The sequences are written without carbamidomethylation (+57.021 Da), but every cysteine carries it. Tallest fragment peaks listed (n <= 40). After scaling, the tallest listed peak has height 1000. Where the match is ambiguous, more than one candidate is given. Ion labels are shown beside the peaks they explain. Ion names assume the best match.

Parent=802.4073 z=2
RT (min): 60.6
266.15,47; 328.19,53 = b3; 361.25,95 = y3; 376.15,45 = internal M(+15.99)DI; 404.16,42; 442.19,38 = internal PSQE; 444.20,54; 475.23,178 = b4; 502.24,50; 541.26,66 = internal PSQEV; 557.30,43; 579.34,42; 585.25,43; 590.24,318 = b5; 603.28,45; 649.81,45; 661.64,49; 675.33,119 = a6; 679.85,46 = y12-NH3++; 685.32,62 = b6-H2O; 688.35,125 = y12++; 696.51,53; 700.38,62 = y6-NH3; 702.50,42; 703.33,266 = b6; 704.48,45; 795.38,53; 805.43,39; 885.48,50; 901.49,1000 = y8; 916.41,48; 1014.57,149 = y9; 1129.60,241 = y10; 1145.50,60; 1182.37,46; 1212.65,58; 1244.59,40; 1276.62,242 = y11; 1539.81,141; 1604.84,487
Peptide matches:
1) DIVM(+15.99)DIPSQEVITK (high)
Calculated monoisotopic mass: 1602.8175 Da | Precursor error: -10.9 ppm | Matched intensity: 66% | Bonds covered: 6 of 13 | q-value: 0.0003 | Order not fixed by the main ion series: D1-I2, P7-V11, I12-K14

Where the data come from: The digest was prepared with trypsin. Run on timsTOF Pro.